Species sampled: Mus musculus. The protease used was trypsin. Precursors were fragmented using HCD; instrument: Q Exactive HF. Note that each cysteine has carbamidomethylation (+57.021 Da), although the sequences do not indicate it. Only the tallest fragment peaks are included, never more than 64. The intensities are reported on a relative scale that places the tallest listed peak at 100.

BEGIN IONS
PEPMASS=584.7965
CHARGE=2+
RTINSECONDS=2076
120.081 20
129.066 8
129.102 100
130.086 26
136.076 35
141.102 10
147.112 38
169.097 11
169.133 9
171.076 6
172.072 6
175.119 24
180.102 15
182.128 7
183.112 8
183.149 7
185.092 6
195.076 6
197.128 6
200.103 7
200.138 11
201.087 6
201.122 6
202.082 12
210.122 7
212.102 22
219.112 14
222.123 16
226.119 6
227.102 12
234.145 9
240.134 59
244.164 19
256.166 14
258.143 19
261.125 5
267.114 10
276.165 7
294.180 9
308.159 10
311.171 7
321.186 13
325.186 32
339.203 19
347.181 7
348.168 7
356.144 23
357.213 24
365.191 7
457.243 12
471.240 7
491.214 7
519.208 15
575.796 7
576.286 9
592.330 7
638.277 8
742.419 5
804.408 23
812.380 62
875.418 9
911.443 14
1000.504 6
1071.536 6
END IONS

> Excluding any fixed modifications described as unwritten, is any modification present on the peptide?
No modifications to list.

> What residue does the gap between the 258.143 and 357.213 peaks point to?
A gap of 99.070 fits valine (V), residue mass 99.068.

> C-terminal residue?
K, that is, lysine.

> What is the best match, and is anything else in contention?
EKVPEEYFK, probability 0.99

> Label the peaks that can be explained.
129.102 -> y1-H2O; 812.380 -> y6; 240.134 -> b2-H2O; 147.112 -> y1; 136.076 -> Imm-Y; 130.086 -> y1-NH3; 357.213 -> b3; 356.144 -> int(PEE); 120.081 -> Imm-F; 258.143 -> b2; 339.203 -> b3-H2O; 519.208 -> int(PEEY); 911.443 -> y7; 457.243 -> y3; 875.418 -> b7; 576.286 -> p-NH3^2+; 294.180 -> y2; 348.168 -> b6-NH3^2+; 575.796 -> p-H2O^2+

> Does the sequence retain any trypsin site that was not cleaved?
1; cleavage was missed after K2.

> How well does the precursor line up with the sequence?
The error is -2.3 ppm, given a calculated m/z of 584.7979.

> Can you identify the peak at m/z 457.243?
The signal at m/z 457.243 is annotated y3: the last 3 residues (YFK), charge 1+.